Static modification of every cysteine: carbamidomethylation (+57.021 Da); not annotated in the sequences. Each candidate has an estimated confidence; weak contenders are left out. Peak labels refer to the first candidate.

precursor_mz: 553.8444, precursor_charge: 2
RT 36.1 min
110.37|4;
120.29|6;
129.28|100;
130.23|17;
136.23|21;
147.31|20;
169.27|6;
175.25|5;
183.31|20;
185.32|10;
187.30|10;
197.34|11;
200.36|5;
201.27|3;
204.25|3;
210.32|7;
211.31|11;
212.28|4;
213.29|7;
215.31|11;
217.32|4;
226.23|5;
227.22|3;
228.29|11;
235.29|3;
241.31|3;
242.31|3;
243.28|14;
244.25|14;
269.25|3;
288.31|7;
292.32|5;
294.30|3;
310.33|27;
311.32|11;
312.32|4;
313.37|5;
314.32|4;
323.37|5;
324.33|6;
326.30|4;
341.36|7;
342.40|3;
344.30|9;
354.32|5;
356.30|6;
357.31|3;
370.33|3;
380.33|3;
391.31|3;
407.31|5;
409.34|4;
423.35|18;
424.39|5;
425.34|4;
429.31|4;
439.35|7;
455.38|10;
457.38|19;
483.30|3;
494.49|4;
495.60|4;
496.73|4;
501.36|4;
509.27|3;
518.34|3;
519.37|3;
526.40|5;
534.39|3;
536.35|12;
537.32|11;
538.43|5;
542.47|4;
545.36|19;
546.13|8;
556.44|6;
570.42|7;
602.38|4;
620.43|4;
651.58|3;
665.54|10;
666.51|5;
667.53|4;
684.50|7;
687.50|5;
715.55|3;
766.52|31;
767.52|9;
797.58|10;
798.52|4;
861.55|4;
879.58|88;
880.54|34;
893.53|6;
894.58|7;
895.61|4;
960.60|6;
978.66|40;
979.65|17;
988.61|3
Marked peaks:
147.31 → y1
310.33 → y2
423.35 → y3
665.54 → y5
766.52 → y6
879.58 → y7
978.66 → y8
228.29 → b2
341.36 → b3
684.50 → b6
797.58 → b7
129.28 → y1-H2O
534.39 → y4-H2O
861.55 → y7-H2O
210.32 → b2-H2O
211.31 → b2-NH3
323.37 → b3-H2O
324.33 → b3-NH3
313.37 → a3
136.23 → imm(Y)
767.52 → y6+i
798.52 → b7+i
880.54 → y7+i
979.65 → y8+i
Peptide call: KVLTLELYK - 0.99
Mods: none | Molecular formula: C53H91N11O14 | Calculated mass: 1105.6747 Da | Intensity explained: 51% | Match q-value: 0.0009 | Organism: Homo sapiens | Stretches of unproven order: L5-E6

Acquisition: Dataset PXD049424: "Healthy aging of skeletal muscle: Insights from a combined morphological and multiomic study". The sample was taken from Homo sapiens. Conditions of this sample: material: skeletal muscle biopsy; clinical group: healthy (no neuromuscular disorder); extract: whole tissue protein lysate, tryptic digest. Digestion enzyme: trypsin. These are HCD spectra acquired on Orbitrap Fusion Lumos. Low-resolution MS/MS; allow 0.5 m/z on fragment masses.